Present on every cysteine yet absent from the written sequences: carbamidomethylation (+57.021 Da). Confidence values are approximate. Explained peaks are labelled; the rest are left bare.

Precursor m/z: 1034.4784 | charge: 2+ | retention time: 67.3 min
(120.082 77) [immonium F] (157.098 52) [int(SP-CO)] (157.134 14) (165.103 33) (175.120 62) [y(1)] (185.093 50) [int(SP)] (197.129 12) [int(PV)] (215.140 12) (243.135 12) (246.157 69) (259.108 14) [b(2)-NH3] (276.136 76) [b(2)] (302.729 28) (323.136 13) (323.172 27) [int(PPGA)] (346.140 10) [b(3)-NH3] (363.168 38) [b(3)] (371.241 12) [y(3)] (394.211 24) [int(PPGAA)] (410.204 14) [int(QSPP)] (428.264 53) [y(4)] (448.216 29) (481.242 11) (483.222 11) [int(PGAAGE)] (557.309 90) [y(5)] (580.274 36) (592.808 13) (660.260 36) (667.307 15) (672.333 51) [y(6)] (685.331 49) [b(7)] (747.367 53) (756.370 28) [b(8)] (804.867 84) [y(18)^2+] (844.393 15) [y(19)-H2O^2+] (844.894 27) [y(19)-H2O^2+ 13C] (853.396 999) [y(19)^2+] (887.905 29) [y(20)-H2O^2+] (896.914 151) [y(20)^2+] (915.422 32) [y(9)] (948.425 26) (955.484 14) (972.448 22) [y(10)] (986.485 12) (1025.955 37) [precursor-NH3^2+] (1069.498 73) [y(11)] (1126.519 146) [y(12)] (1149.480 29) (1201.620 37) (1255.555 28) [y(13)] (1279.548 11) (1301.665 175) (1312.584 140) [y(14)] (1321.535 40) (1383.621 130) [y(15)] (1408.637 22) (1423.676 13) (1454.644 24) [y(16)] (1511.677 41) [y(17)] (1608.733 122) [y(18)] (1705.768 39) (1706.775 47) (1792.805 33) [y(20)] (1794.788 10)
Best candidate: FQSPPGAAGEGPGGADDEGPVR
Match confidence: 0.99
Formula: C87H130N26O33
Error: +6.2 ppm
Protein: Protein phosphatase 1 regulatory subunit 14B (PPP1R14B, Q96C90)
Taxon: Homo sapiens

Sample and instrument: The sample comes from Homo sapiens. Sample conditions: material: saliva; clinical group: healthy; fraction: 8. Fragmentation = HCD.